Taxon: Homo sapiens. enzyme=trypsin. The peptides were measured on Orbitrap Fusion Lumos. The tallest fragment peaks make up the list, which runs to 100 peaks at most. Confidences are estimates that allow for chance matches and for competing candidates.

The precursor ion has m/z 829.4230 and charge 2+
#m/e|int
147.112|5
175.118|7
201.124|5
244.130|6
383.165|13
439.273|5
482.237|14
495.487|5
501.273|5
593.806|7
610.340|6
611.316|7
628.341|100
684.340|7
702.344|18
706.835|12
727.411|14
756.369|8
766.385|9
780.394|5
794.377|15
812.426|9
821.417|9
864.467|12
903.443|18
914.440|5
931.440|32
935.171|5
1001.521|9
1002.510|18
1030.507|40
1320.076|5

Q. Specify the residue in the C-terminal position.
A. Lysine [K].

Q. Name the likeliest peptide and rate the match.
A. VGSLDNAHHVPGGGNVK, probability 0.99

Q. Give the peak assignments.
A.
  147.112 y1
  201.124 SL internal
  244.130 b3
  383.165 PGGGN internal
  482.237 PGGGNV internal
  501.273 y10 2+
  593.806 y12 2+
  611.316 y7-NH3
  628.341 y7
  706.835 b15 2+
  727.411 y8
  756.369 b16 2+
  766.385 a8
  794.377 b8
  864.467 y9
  903.443 a9
  931.440 b9
  1001.521 y10
  1002.510 a10
  1030.507 b10

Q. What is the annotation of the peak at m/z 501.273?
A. m/z 501.273 is assigned as y10 2+, that is, the last 10 residues (HHVPGGGNVK), charge 2+.

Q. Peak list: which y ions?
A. y1, y7, y8, y9, y10 and y12.

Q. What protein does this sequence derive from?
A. Microtubule-associated protein 2 (MAP2, P11137), residues 1740 to 1756.